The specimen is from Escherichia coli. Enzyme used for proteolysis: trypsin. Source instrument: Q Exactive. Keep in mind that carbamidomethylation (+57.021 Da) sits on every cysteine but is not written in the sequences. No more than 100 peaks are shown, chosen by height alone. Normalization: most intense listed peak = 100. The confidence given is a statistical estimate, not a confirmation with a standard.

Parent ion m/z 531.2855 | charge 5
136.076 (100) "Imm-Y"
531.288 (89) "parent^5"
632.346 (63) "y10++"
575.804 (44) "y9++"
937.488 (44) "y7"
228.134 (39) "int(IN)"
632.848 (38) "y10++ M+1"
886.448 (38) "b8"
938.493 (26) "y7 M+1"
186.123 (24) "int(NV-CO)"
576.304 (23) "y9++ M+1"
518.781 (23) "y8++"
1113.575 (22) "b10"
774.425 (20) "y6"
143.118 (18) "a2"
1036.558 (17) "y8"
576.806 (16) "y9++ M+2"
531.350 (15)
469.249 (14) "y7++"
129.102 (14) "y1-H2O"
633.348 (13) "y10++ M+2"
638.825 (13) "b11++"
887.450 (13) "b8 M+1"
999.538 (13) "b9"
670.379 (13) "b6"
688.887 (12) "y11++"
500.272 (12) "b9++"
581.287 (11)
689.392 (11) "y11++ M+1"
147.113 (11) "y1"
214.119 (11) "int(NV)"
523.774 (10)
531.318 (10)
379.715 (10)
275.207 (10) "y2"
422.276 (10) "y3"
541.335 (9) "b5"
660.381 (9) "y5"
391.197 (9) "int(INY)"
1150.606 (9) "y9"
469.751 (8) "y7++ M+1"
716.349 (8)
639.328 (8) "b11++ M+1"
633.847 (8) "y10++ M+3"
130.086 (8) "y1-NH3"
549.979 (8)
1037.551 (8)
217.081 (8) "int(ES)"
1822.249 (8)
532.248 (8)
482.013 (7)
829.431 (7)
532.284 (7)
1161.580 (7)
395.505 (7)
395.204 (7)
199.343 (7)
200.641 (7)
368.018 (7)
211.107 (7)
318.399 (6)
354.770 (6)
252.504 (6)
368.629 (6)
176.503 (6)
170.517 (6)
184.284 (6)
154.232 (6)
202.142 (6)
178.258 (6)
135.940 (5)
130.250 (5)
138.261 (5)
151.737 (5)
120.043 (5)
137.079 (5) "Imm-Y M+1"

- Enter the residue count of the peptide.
  Peptide length = 22 residues.

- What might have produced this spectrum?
  AVKIEESEINYLLNVYNTHFKK, 99%